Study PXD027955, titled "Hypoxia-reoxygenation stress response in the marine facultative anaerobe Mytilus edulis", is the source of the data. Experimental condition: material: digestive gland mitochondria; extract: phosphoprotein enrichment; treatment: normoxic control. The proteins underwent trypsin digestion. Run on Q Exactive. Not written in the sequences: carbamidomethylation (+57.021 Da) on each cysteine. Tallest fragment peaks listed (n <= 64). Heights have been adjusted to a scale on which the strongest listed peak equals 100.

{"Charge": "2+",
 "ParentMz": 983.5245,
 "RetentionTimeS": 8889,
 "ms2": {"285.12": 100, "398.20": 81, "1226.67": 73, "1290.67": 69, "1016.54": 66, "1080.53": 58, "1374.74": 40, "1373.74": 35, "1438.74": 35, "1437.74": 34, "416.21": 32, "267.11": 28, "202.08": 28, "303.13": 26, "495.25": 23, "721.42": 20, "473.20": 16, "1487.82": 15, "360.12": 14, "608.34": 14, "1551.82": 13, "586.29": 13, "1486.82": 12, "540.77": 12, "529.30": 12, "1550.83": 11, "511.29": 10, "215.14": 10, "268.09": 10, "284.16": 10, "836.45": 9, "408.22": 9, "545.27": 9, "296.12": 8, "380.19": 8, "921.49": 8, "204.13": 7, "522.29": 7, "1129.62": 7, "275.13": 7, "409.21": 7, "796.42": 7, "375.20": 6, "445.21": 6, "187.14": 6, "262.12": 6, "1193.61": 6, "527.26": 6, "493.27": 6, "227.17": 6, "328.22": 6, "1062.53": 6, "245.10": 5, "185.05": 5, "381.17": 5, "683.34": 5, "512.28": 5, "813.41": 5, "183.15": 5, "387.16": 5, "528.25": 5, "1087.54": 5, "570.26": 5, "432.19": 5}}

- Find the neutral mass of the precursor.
  Mass (neutral) 1965.034 Da, computed as (m/z − 1.00728) × 2.

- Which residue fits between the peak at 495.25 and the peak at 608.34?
  The distance between the peaks is 113.09, which fits the residue mass of leucine or isoleucine (L/I), 113.08.

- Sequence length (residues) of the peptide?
  18 residues long.

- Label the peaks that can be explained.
  y2 +GK 204.13
y4 +GF 408.22
y5 +S 495.25
y6 +L 608.34
y7 +L 721.42
y8 +D 836.45
y10 +PM(ox) 1080.53
y10^2+ 540.77
y11 +L 1193.61
y12 +P 1290.67
y13 +F 1437.74
y14 +I 1550.83
b2 +NS 202.08
b3 +T 303.13
b4 +I 416.21
b5 +I 529.30
y10-64 1016.54
y10-18 1062.53
y11-64 1129.62
y12-64 1226.67
y13-64 1373.74
y14-64 1486.82
b2-17 185.05
b3-18 285.12
b4-18 398.20
b5-18 511.29
a3 275.13
TI-28 internal 187.14
TI internal 215.14
II internal 227.17
PM(ox) internal 245.10
GFG internal 262.12
TII internal 328.22
PM(ox)D internal 360.12
LPM(ox)D internal 473.20
PLPM(ox)D internal 570.26
PM(ox)DLL internal 586.29
PLPM(ox)DL internal 683.34
y13-64 13C 1374.74
y13 13C 1438.74
y14-64 13C 1487.82
y14 13C 1551.82

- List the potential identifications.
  {"NSTIIFPLPM(ox)DLLSGFGK": "99%"}